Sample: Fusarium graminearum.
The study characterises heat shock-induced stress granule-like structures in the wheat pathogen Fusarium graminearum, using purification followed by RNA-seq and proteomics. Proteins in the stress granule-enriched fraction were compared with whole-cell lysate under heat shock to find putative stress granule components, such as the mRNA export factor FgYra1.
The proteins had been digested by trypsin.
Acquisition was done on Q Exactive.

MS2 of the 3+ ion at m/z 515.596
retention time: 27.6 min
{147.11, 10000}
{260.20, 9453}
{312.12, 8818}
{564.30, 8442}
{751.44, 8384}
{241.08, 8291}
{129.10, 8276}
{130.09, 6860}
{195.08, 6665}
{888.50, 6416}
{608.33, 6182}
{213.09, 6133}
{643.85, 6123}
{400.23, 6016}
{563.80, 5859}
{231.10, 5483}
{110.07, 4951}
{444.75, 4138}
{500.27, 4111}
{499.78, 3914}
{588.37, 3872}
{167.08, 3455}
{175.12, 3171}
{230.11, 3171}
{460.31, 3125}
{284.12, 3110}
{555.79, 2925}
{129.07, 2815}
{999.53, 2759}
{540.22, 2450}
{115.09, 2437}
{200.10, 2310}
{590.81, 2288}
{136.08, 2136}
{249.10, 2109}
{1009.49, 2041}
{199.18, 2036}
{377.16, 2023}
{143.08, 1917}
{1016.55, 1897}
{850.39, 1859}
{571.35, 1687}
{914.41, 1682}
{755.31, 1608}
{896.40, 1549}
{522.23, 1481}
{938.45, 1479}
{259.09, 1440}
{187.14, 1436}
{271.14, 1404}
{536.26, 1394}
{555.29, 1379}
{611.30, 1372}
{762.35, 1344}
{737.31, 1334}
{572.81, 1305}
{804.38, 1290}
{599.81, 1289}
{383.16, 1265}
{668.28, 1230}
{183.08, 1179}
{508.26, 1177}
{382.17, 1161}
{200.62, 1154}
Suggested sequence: EEAAQQHYQSILK (99%)
Chemical formula: C67H105N19O23
Intensity explained: 66%
Bonds covered: 11 of 12
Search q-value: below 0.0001
Order not fixed by the main ion series: none
Peak labels:
* 147.11 = y1
* 260.20 = y2
* 187.14 = y3(2+)
* 460.31 = y4
* 588.37 = y5
* 751.44 = y6
* 888.50 = y7
* 444.75 = y7(2+)
* 1016.55 = y8
* 572.81 = y9(2+)
* 608.33 = y10(2+)
* 643.85 = y11(2+)
* 259.09 = b2
* 129.10 = y1-H2O
* 130.09 = y1-NH3
* 571.35 = y5-NH3
* 999.53 = y8-NH3
* 499.78 = y8-H2O(2+)
* 500.27 = y8-NH3(2+)
* 563.80 = y9-H2O(2+)
* 564.30 = y9-NH3(2+)
* 599.81 = y10-NH3(2+)
* 241.08 = b2-H2O
* 312.12 = b3-H2O
* 383.16 = b4-H2O
* 231.10 = a2
* 115.09 = internal AA-CO
* 143.08 = internal AA
* 200.10 = internal AQ
* 271.14 = internal AAQ
* 110.07 = immonium H
* 136.08 = immonium Y